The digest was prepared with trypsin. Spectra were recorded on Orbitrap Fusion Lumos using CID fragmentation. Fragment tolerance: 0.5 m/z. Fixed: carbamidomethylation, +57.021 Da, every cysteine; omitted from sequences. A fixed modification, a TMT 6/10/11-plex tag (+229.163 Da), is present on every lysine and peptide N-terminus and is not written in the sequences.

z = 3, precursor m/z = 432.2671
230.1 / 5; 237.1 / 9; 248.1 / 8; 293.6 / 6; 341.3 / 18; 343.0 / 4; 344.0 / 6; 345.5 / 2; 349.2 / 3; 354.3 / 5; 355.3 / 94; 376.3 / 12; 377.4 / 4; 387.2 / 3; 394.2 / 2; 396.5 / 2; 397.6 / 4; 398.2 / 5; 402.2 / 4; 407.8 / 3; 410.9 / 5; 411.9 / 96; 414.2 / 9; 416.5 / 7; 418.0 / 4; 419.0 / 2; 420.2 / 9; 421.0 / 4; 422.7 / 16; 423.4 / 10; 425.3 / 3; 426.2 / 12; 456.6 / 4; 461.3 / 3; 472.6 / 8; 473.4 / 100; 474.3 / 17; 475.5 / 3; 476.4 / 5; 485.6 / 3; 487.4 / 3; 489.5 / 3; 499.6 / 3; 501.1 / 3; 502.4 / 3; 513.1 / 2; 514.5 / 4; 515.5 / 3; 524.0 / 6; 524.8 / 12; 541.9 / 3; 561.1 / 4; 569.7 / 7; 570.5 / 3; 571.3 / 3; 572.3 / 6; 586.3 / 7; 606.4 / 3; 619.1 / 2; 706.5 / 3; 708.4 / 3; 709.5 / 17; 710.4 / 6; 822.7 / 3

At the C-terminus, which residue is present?
Residue: lysine (K).

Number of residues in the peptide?
Residue count: 7.

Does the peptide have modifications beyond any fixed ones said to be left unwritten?
No, there is none to report.

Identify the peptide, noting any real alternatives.
DQHVLPK
Conf.: secure

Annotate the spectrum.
[(237.1, "y2++ or b2++"), (355.3, "b4++"), (376.3, "y1+"), (377.4, "y1+ iso1"), (411.9, "b5++ or y5++"), (426.2, "parent-H2O+++"), (473.4, "y2+"), (474.3, "y2+ iso1"), (709.5, "b4+"), (710.4, "b4+ iso1")]

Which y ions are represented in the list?
y1 and y2.

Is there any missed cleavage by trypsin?
No missed sites.

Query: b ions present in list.
b4.